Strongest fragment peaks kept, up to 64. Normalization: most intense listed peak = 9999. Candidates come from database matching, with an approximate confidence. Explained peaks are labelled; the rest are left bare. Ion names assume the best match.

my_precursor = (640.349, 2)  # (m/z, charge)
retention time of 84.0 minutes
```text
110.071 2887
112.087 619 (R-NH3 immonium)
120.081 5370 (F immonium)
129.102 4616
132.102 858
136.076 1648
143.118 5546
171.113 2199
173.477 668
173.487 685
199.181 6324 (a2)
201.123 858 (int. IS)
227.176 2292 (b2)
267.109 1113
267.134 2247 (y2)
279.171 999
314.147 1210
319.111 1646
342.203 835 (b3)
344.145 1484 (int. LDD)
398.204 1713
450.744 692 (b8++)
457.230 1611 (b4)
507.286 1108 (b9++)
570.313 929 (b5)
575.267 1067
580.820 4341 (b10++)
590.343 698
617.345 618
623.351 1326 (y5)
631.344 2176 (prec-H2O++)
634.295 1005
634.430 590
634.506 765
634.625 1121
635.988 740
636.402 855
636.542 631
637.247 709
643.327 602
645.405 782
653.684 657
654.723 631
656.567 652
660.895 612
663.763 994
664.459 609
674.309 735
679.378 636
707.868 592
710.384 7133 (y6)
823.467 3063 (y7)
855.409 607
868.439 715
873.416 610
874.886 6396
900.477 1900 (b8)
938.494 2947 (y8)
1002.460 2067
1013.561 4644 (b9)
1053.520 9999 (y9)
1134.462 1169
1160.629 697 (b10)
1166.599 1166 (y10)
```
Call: LLDDISSRIFT [very strong]
Elemental formula: C57H94N14O19
Calculated mass: 1278.6820 Da
From protein: ADP-ribosylation factor-like protein 2 (ARL2, P36404)
Observed mass: 1278.683 Da

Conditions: The sample was prepared from Homo sapiens. The peptides under study were measured in the absence of a protease digestion step. Spectra were acquired by HCD fragmentation; the instrument was Orbitrap Fusion.